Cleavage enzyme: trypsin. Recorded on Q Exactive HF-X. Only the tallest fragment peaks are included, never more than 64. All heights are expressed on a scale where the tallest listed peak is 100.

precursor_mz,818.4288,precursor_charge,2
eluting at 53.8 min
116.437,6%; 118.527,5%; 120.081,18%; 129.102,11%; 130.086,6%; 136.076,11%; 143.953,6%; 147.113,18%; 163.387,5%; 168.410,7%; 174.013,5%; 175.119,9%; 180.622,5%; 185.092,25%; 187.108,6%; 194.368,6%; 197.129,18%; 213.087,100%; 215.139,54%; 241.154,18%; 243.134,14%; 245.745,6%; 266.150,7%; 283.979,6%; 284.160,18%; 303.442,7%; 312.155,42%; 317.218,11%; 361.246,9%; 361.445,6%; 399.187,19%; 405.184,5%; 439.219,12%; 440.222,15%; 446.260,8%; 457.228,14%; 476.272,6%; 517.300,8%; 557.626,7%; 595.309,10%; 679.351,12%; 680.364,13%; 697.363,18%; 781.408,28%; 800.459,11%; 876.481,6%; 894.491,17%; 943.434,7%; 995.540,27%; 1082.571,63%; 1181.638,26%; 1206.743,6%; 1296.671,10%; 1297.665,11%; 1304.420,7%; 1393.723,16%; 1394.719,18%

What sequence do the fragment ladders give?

The precursor m/z of 818.4288 at charge 2+ translates to a neutral mass of 1634.843 Da.

y series, reading in from the C-terminus, initial value water plus a proton (19.018):
y1 147.113: +128.095 = K
y3 317.218: +170.105 = possibly A + V, or G + L/I (order not shown)
y4 446.260: +129.042 = E
y5 517.300: +71.040 = A
y6 680.364: +163.064 = Y
y7 781.408: +101.044 = T
y8 894.491: +113.083 = L/I
y9 995.540: +101.049 = T
y10 1082.571: +87.031 = S
y11 1181.638: +99.067 = V
y12 1296.671: +115.033 = D
y13 1393.723: +97.052 = P
What remains between the final y ion and the whole peptide (MH+)? 242.13 = possibly E + L/I, or K + N (order not shown)

Reading, N- to C-terminus: [242.13 Da]PDVSTLTYAE[170.105 Da]K (unresolved stretches are given as masses). L stands for leucine or isoleucine, which have the same mass.

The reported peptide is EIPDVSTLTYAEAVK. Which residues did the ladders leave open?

EI accounts for the 242.13 gap (calc. 242.127).
AV accounts for the 170.105 gap (calc. 170.106).
Whole peptide: calculated 1634.840 Da, measured 1634.843.

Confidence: 99%
Ion assignments: 129.10 [y1-H2O], 130.09 [y1-NH3], 136.08 [Imm-Y], 147.11 [y1], 185.09 [internal-PD-CO], 187.11 [internal-VS], 213.09 [internal-PD], 215.14 [a2], 243.13 [b2], 312.16 [internal-PDV], 317.22 [y3], 399.19 [internal-PDVS], 446.26 [y4], 517.30 [y5], 680.36 [y6], 697.36 [y13++], 781.41 [y7], 876.48 [y8-H2O], 894.49 [y8], 995.54 [y9], 1082.57 [y10], 1181.64 [y11], 1296.67 [y12], 1297.67 [y12 M+1], 1393.72 [y13], 1394.72 [y13 M+1]